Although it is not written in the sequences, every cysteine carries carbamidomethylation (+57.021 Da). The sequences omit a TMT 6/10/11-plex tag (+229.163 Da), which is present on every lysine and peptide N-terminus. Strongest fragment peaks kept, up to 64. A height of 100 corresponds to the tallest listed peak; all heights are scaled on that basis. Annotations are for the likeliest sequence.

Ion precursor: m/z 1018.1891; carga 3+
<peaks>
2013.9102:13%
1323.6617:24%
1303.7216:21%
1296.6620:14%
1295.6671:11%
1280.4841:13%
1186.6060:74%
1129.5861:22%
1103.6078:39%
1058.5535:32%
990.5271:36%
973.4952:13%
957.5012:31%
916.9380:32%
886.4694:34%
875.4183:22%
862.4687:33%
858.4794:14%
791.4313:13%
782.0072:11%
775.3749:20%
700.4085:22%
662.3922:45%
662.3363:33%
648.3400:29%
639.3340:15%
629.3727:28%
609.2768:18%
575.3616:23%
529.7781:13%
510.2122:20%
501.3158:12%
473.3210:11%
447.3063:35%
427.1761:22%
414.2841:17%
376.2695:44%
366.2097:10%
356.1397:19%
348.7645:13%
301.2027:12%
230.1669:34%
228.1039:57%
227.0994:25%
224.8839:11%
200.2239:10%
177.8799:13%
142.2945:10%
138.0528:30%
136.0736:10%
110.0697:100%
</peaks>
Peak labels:
m/z 110.0697: Imm-H
m/z 227.0994: internal-PE
m/z 230.1669: cleaved tag
m/z 301.2027: b1+
m/z 356.1397: internal-PEE
m/z 376.2695: y1+
m/z 414.2841: b2+
m/z 427.1761: internal-PEEA
m/z 447.3063: y2+
m/z 473.3210: a3+
m/z 501.3158: b3+
m/z 575.3616: y3+
m/z 629.3727: b4+
m/z 662.3363: b12++
m/z 662.3922: y4+
m/z 700.4085: b5+
m/z 775.3749: b14++
m/z 791.4313: y5+
m/z 858.4794: a7+
m/z 862.4687: y6+
m/z 875.4183: b16++
m/z 886.4694: b7+
m/z 916.9380: b17-H2O++
m/z 957.5012: b8+
m/z 973.4952: y7-NH3+
m/z 990.5271: y7+
m/z 1058.5535: b9+
m/z 1103.6078: y8+
m/z 1129.5861: b10+
m/z 1186.6060: b11+
m/z 1295.6671: a12+
m/z 1296.6620: a12+ isotope
m/z 1303.7216: y10+
m/z 1323.6617: b12+
Rank 1: ALSQAGEATAGHPEEATVIQAESQAK (confidence 0.99)
PTMs: only the fixed ones
Calculated monoisotopic mass: 3051.5879 Da
Matched intensity: 77%
Bonds covered: 21 of 25
Stretches of unproven order: G6-E7, P13-E14, E15-A16, T17-V18

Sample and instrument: The biological source of the sample is Mus musculus. Experimental condition: run type: fraction series; material: striatum; mixed conditions: vehicle + L-dopa and sitagliptin + L-dopa; fraction: fraction 05. The sample was digested using trypsin. MS instrument: Orbitrap Exploris 240 | fragmentation: HCD.